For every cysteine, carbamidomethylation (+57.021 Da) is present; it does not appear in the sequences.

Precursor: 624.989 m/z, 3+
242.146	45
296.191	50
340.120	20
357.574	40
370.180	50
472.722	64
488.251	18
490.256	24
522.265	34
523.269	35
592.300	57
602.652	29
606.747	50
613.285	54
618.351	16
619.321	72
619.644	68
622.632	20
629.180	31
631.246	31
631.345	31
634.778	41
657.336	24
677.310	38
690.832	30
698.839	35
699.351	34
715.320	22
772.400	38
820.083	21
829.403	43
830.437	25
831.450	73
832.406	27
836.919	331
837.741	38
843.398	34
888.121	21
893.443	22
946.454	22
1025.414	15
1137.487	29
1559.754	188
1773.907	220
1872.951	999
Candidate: VTLYQDSHVPDNFIPK
Match confidence: very likely
Bond coverage: 7 of 15
Source protein: Phospholipase D (LOC107779964, A0A1S3YUZ2)
Residues whose order the peaks leave open: Q5-H8, P10-D11, N12-K16
Fragment ions: b3-H2O+ at 296.191, b8++ at 472.722, b9++ at 522.265, y5+ at 618.351, precursor-NH3+++ at 619.321, y12++ at 698.839, y7+ at 830.437, y14++ at 836.919, y13+ at 1559.754, y15+ at 1773.907, precursor+ at 1872.951

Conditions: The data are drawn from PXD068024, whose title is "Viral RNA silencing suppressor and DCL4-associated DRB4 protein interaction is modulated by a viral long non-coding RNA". The sample derives from Nicotiana benthamiana. Sample details: material: leaf; treatment: TurboID-EYFP-p14 (bait); extract: streptavidin enrichment of biotinylated proteins; dose: 200 µM biotin; time: 40 h post-infiltration plus 6 h biotin; method: timsTOF Pro 2, DDA. The protein sample was treated with trypsin for digestion.